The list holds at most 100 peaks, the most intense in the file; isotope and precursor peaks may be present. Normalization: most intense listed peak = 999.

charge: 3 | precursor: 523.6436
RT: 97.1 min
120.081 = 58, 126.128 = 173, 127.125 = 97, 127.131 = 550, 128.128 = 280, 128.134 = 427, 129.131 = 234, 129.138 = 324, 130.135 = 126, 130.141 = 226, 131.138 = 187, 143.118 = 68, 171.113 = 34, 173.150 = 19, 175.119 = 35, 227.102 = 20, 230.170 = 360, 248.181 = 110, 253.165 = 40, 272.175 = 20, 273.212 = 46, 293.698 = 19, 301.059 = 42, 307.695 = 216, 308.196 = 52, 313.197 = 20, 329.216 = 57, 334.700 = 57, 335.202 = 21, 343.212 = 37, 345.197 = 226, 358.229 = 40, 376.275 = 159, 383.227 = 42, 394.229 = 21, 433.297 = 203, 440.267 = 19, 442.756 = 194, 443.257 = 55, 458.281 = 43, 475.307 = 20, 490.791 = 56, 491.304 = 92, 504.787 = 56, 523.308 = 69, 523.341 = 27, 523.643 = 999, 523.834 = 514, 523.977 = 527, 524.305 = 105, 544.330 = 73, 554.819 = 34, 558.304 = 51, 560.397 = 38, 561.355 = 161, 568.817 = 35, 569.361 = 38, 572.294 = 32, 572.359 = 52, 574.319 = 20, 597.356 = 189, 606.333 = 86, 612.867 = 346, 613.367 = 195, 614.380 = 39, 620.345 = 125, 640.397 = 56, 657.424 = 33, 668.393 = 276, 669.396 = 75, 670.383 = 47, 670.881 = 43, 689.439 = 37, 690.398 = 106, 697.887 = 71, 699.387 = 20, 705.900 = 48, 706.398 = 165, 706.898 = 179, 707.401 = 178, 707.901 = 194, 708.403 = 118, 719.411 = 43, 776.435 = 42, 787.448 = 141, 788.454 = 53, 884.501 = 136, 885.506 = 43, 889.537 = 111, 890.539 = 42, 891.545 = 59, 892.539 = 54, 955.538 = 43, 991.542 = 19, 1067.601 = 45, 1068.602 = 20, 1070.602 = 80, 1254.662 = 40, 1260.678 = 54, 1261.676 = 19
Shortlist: {"(tmt)-DLRAPPEQGK(tmt)": "99%"}
PTMs: a TMT 6/10/11-plex tag on the N-terminus and a TMT 6/10/11-plex tag on K10 | Molecular formula: C63[13C]8H119N17[15N]2O20 | Explained intensity: 68% | Backbone bonds with an ion: 9 of 9 | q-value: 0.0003 | From protein: Sterol O-acyltransferase 1 (SOAT1, P35610) | Residues: 111-120 | Precursor neutral mass: 1567.909 Da | Residues the ladder does not order: none
Identified fragments: 376.28 y1, 433.30 y2, 561.36 y3, 690.40 y4, 787.45 y5, 394.23 y5^2, 884.50 y6, 442.76 y6^2, 955.54 y7, 612.87 y9^2, 345.20 b1, 458.28 b2, 614.38 b3, 307.70 b3^2, 343.21 b4^2, 440.27 b6^2, 504.79 b7^2, 568.82 b8^2, 544.33 y3-NH3, 597.36 b3-NH3, 668.39 b4-NH3, 334.70 b4-NH3^2, 383.23 b5-NH3^2, 991.54 b7-NH3, 523.64 parent^3, 227.10 internal PE, 230.17 cleaved tag, 126.13 tag reporter, 127.13 tag reporter, 127.13 tag reporter, 128.13 tag reporter, 128.13 tag reporter, 129.13 tag reporter, 129.14 tag reporter, 130.14 tag reporter, 130.14 tag reporter, 131.14 tag reporter, 308.20 b3^2 isotope, 335.20 b4-NH3^2 isotope, 443.26 y6^2 isotope, 523.98 parent^3 isotope, 613.37 y9^2 isotope, 669.40 b4-NH3 isotope, 788.45 y5 isotope, 885.51 y6 isotope

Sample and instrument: The sample was obtained from Homo sapiens. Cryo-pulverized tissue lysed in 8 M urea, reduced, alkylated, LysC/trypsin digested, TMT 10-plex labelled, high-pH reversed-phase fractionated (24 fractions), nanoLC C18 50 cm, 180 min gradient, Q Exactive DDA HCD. The sample: material: lung tissue; clinical group: never-smoker lung adenocarcinoma without EGFR or ALK alteration; extract: tryptic peptides, high-pH reversed-phase fraction, global proteome; fraction: 14. Protease for the digest: trypsin. These are HCD spectra acquired on Q Exactive.